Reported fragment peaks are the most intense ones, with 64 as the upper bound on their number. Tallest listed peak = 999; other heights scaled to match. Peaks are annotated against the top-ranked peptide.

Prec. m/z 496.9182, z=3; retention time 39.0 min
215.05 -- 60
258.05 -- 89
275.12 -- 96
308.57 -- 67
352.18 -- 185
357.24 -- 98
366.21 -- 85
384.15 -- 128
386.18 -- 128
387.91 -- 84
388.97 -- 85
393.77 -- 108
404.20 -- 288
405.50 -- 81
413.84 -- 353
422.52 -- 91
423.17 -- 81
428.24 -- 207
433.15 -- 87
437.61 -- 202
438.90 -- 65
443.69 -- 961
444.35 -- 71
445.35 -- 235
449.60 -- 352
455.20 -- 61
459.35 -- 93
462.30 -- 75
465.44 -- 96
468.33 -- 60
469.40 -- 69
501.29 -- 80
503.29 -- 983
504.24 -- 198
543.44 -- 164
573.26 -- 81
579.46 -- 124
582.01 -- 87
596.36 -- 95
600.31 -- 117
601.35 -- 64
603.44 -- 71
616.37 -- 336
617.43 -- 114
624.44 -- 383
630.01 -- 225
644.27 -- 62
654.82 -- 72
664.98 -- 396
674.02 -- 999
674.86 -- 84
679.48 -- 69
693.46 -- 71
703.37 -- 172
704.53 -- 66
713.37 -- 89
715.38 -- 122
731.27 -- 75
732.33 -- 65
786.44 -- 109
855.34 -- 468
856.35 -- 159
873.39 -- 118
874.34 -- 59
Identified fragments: 275.12 = y2; 404.20 = y3; 503.29 = y4; 616.37 = y5; 703.37 = y6; 352.18 = y6++; 387.91 = y7++; 445.35 = y8++; 582.01 = y10++; 674.02 = y12++; 501.29 = b5; 600.31 = b6; 715.38 = b7; 786.44 = b8; 393.77 = b8++; 873.39 = b9; 543.44 = b11++; 386.18 = y3-H2O; 664.98 = y12-H2O++; 855.34 = b9-H2O; 428.24 = b9-H2O++; 504.24 = y4 isotope; 617.43 = y5 isotope; 704.53 = y6 isotope; 856.35 = b9-H2O isotope; 874.34 = b9 isotope
Peptide call: AAPSC(pam)VDASIVEQK
Probability correct: 70%
Next best: -
Neutral mass: 1487.733 Da

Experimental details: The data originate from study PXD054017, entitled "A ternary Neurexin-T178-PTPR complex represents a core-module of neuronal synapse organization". Species listed for the study: Mus musculus and Rattus norvegicus. Experimental condition: material: brain membrane fraction; treatment: affinity purification with anti-NRX1-3; method: Orbitrap Elite, CID top10. The protease used was trypsin. Peptides were fragmented with CID. Fragment tolerance: 0.5 m/z.